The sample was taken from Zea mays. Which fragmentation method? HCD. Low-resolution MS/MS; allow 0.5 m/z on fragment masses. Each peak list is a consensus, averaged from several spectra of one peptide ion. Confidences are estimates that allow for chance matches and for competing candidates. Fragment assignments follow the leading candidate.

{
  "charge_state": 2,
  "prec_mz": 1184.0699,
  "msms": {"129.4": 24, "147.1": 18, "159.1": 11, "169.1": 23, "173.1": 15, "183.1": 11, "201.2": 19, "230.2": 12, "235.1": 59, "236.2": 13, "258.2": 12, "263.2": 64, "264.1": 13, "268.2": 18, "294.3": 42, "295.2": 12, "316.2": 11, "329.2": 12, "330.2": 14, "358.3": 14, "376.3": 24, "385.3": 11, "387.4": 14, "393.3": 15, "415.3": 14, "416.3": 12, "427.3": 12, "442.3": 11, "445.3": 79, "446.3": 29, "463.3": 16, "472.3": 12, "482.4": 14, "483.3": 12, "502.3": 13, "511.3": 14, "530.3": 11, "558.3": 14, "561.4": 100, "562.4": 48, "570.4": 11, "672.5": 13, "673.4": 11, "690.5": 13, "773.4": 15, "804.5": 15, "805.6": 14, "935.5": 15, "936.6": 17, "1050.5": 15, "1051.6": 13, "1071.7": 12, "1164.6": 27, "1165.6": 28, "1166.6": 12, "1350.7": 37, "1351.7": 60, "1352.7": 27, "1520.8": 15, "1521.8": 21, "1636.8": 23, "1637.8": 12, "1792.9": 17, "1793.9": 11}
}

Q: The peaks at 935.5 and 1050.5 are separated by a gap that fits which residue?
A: With a residue mass of 115.0, aspartate (D) matches the gap of 115.0.

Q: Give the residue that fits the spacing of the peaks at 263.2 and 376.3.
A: The interval measures 113.1 and matches leucine or isoleucine (L/I), residue mass 113.1.

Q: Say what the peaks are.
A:
- y1 +K, 147.1
- y2 +F, 294.3
- y3 +V, 393.3
- y5 +PA, 561.4
- y6 +E, 690.5
- y7 +N, 804.5
- y8 +M, 935.5
- y9 +D, 1050.5
- y10 +N, 1164.6
- y11 +W, 1350.7
- y13 +GI, 1520.8
- b2 +DF, 263.2
- b3 +I, 376.3
- b4 +S, 463.3
- y6-H2O, 672.5
- b3-H2O, 358.3
- b4-H2O, 445.3
- b5-H2O, 558.3
- a2, 235.1
- imm(W), 159.1
- b4-H2O isotope, 446.3
- y5 isotope, 562.4

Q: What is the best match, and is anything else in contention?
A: {"DFISIGVDGIWNDMNEPAVFK": "confident"}

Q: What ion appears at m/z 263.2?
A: The peak at m/z 263.2 comes from b2, that is, the first 2 residues (DF), charge 1+.